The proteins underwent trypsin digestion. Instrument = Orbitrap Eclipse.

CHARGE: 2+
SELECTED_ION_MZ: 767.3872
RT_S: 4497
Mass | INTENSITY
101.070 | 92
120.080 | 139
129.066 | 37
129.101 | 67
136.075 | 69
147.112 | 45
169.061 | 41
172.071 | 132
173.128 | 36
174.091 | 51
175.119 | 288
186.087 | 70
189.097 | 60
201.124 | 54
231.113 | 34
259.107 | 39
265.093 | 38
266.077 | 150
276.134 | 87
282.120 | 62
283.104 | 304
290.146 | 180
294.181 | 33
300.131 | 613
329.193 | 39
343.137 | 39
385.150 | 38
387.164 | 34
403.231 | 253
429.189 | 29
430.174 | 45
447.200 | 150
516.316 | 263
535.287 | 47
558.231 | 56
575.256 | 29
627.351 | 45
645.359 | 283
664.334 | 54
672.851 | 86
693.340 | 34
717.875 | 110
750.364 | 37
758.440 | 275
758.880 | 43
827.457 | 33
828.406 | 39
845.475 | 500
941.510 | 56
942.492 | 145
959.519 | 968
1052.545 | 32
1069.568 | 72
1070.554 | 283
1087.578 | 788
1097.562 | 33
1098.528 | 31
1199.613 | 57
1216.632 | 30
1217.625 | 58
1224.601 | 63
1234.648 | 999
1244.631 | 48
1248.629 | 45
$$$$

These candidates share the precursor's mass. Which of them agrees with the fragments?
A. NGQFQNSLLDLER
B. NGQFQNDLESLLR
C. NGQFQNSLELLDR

Option C: NGQFQNSLELLDR. In terms of matched b and y ions, the counts are 11 for A, 9 for B and 15 for C.

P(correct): 99%
Marked peaks: 101.07 = immonium Q, 120.08 = immonium F, 172.07 = b2, 173.13 = internal SL-CO, 175.12 = y1, 186.09 = internal GQ, 201.12 = internal SL, 276.13 = internal QF, 282.12 = b3-H2O, 283.10 = b3-NH3, 290.15 = y2, 300.13 = b3, 403.23 = y3, 429.19 = b4-H2O, 430.17 = b4-NH3, 447.20 = b4, 516.32 = y4, 535.29 = y9-H2O++, 558.23 = b5-NH3, 575.26 = b5, 627.35 = y5-H2O, 645.36 = y5, 672.85 = y11-H2O++, 758.44 = y6, 758.88 = p-NH3++, 827.46 = y7-H2O, 845.48 = y7, 941.51 = y8-H2O, 942.49 = y8-NH3, 959.52 = y8, 1069.57 = y9-H2O, 1070.55 = y9-NH3, 1087.58 = y9, 1216.63 = y10-H2O, 1217.63 = y10-NH3, 1234.65 = y10, 1244.63 = b11